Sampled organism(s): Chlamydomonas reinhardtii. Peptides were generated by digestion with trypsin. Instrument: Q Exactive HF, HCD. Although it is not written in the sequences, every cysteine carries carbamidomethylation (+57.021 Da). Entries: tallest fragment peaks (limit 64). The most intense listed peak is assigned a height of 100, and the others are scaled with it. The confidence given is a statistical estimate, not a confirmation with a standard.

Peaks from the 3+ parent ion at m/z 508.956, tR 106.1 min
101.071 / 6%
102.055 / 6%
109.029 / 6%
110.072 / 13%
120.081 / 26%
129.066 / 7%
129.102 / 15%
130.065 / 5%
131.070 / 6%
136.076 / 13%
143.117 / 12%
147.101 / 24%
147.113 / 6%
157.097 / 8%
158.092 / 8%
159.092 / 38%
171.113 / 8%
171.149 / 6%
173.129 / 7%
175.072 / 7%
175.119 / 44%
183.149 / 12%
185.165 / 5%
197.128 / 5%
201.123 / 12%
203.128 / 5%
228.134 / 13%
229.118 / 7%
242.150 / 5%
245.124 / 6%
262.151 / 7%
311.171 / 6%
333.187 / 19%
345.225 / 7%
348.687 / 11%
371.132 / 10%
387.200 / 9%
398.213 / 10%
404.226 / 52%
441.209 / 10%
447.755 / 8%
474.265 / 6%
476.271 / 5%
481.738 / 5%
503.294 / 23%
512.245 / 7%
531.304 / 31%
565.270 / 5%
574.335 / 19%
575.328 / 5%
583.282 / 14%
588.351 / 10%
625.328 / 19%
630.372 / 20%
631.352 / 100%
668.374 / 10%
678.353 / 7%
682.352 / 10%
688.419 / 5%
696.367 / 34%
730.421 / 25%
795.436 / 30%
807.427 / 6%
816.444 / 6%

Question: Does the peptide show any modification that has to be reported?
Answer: No, there is none to report.

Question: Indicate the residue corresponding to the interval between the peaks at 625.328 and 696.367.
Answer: Gap of 71.039 observed, consistent with residue mass 71.037 for alanine (A).

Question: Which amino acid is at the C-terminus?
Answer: Arginine [R].

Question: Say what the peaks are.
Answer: 175.119 (y1 +R), 262.151 (y2 +S), 333.187 (y3 +A), 404.226 (y4 +A), 503.294 (y5 +V), 574.335 (y6 +A), 631.352 (y7 +G), 730.421 (y8 +V), 625.328 (b8), 696.367 (b9 +A), 795.436 (b10 +V), 158.092 (y1-NH3), 245.124 (y2-NH3), 387.200 (y4-NH3), 678.353 (b9-H2O), 183.149 (a2), 668.374 (a9), 101.071 (internal AG-CO), 129.066 (internal AG), 129.102 (internal VG-CO), 143.117 (internal AV-CO), 157.097 (internal VG), 171.113 (internal AV), 228.134 (internal VGA), 242.150 (internal AAV), 441.209 (internal PAGSGA)

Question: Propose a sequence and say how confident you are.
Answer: LPAGSGAAAVVGAVAASR
Assignment confidence: near certain, 99%
Not ruled out: none in contention

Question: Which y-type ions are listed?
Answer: y1, y2, y3, y4, y5, y6, y7 and y8.

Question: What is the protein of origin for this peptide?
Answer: Cilia- and flagella-associated protein 43 (CHLRE_08g374700v5, A0A2K3DHL8), residues 2468 to 2485.

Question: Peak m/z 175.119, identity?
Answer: m/z 175.119 = y1; the last residue (R), charge 1+.